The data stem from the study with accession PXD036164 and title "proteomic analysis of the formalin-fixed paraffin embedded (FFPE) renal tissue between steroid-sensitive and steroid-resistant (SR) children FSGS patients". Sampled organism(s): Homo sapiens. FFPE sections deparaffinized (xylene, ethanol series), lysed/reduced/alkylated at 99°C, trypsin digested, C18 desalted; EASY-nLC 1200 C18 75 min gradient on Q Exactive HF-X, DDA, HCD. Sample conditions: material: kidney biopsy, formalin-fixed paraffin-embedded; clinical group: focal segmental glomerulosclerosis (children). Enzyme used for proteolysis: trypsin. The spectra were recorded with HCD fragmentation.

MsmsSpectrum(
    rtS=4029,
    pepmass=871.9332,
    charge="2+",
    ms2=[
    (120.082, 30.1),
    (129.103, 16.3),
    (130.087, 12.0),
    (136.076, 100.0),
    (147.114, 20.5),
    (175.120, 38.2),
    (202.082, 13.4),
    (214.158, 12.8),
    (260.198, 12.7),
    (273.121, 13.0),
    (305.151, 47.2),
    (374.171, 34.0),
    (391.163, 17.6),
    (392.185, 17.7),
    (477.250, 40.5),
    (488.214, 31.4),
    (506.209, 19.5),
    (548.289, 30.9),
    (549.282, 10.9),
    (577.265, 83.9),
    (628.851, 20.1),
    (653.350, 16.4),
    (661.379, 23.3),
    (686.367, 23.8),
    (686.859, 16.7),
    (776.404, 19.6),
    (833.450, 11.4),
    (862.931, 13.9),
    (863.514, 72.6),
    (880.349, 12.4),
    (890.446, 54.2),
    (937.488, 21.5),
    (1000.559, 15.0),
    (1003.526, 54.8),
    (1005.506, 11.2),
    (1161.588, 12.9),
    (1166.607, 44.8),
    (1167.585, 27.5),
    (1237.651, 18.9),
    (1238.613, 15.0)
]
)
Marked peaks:
147.114: y1 +K
260.198: y2 +I
477.250: y4 +GC[+57.0215]
548.289: y5 +A
661.379: y6 +L
776.404: y7 +D
890.446: y8 +N
1003.526: y9 +L
1166.607: y10 +Y
1237.651: y11 +A
305.151: b2 +[+27.9949]-LY
392.185: b3 +S
577.265: b5 +NA
129.103: y1-H2O
130.087: y1-NH3
374.171: b3-H2O
488.214: b4-H2O
862.931: precursor-H2O 2+
202.082: int SN
273.121: int SNA
136.076: Imm-Y
First choice: [+27.9949]-LYSNAYLNDLAGC[+57.0215]IK
Chance of being right: 0.90
PTMs: formylation on the N-terminus and carbamidomethylation on C13 | Monoisotopic mass: 1741.8345 Da | Precursor mass error: +9.9 ppm | Source protein: Aldehyde dehydrogenase 1A1 (ALDH1A1, P00352) | Protein's organism: Homo sapiens | Observed mass: 1741.852 Da | Order taken from the database: L1-Y2, G12-C13